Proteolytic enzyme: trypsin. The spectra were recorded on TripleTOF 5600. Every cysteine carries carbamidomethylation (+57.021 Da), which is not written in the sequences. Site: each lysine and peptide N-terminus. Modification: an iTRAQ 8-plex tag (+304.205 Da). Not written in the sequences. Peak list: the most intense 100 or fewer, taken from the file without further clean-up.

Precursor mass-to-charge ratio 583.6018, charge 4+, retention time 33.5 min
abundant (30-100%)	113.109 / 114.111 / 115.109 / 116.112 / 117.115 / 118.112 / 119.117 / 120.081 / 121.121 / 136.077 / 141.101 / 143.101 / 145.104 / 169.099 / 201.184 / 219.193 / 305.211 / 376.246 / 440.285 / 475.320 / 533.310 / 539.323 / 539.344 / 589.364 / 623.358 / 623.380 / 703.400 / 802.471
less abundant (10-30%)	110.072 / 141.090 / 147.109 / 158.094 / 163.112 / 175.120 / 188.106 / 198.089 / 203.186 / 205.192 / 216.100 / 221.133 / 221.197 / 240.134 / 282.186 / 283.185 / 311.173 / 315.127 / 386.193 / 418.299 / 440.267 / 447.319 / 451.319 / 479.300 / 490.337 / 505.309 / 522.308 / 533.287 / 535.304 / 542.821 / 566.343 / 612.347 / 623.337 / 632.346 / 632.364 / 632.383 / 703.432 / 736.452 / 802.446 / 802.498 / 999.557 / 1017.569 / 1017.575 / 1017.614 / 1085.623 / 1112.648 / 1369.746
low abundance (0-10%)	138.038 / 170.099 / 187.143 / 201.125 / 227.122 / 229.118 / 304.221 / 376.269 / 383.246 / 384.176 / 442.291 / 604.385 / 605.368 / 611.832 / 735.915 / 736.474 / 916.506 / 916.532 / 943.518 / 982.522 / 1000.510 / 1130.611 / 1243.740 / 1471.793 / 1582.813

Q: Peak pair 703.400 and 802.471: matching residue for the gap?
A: The step is 99.071; valine (V) has residue mass 99.068 and matches it.

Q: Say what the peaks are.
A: b(4) 703.400 | tag ion 305.211 | b(1) 376.246 | tag reporter 118.112 | tag reporter 115.109 | b(2) 475.320 | tag reporter 116.112 | b(3) 589.364 | tag reporter 114.111 | tag reporter 117.115 | tag reporter 113.109 | tag reporter 121.121 | y(3) 623.358 | b(5) 802.471 | tag reporter 119.117 | y(2) 566.343 | b(8)-H2O 1112.648 | b(7) 1017.569 | int. APA 240.134 | y(4) 736.452 | b(7)-H2O 999.557 | y(7) 1017.614 | a(2) 447.319 | b(9) 1243.740 | b(6) 916.506

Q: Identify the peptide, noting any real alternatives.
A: AVNNVNTIIAPALIGKD, 99%

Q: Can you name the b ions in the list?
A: b1, b2, b3, b4, b5, b6, b7 and b9.